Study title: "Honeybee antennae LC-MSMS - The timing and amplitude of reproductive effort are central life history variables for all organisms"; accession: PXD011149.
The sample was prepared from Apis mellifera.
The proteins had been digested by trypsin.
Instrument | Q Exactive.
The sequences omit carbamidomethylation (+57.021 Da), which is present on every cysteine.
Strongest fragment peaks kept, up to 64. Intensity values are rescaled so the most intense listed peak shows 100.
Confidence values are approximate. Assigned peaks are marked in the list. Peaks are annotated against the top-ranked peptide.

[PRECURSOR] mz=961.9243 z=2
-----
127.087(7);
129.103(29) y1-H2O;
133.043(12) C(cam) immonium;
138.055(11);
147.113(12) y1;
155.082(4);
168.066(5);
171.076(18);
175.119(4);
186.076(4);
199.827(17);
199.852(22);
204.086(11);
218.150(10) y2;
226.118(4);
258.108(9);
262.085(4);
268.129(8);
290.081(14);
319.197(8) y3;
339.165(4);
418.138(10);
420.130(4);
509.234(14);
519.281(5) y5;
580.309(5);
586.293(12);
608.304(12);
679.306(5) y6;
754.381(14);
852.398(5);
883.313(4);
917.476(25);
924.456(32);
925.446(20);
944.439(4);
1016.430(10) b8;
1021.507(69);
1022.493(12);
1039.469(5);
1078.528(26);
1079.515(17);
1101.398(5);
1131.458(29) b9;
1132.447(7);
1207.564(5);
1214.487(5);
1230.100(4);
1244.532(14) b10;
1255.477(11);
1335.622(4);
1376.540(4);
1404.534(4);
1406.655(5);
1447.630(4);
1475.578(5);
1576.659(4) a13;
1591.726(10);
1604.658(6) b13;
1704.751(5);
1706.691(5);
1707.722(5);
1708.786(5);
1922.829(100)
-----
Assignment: VCRPVCEDDICAETAK
Probability correct: 90%
Also possible: none in contention
Modifications: only the fixed ones; Formula: C76H127N23O29S3; Calculated monoisotopic mass: 1921.8332 Da; Precursor error: +0.4 ppm; Explained intensity: 19%; Cleavages seen: 7 of 15; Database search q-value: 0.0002; Protein's organism: Apis mellifera; Observed mass: 1921.834 Da; Residues whose order the peaks leave open: V1-D8, A12-E13